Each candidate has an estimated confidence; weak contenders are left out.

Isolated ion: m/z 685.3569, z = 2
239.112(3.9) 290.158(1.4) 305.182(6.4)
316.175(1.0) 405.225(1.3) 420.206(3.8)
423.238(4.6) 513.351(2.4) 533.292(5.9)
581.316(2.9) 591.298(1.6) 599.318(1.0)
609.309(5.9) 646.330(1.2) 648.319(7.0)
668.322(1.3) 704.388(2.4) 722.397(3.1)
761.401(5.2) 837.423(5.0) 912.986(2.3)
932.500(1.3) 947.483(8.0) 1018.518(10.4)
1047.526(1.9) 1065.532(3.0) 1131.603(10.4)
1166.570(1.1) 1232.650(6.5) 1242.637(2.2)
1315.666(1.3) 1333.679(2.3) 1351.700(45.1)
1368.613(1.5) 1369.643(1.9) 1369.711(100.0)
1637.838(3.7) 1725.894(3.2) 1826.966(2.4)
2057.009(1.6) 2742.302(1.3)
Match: HTLAWLDLDTGK
Confidence in the match: confident, 99%
PTMs: none
Molecular formula: C62H96N16O19
Calculated mass: 1368.7038 Da
Mass error: -3.3 ppm
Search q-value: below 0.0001
Protein: Succinate dehydrogenase flavoprotein subunit (CCNA_03642, A0A0H3CCQ9)
Observed mass: 1368.699 Da
What each peak is: 1369.71 [precursor] | 1131.60 [y10] | 1018.52 [y9] | 947.48 [y8] | 648.32 [y6] | 1232.65 [y11] | 305.18 [y3] | 609.31 [b5] | 533.29 [y5] | 761.40 [y7] | 837.42 [b7] | 423.24 [b4] | 239.11 [b2] | 420.21 [y4] | 722.40 [b6] | 1065.53 [b9] | 581.32 [a5] | 704.39 [b6-H2O] | 1047.53 [b9-H2O] | 591.30 [b5-H2O] | 932.50 [b8-H2O] | 405.23 [b4-H2O]

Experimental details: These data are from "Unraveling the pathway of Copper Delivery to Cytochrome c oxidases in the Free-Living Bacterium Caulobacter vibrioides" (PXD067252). Sampled organism(s): Caulobacter vibrioides NA1000. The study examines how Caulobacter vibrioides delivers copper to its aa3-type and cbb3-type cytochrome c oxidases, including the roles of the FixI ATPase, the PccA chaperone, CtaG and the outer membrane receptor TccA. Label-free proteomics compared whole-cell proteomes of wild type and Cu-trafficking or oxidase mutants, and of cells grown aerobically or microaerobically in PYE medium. Experimental condition: strain: NA1000; material: whole cells. The protease used was trypsin. The peptides were measured on timsTOF Pro.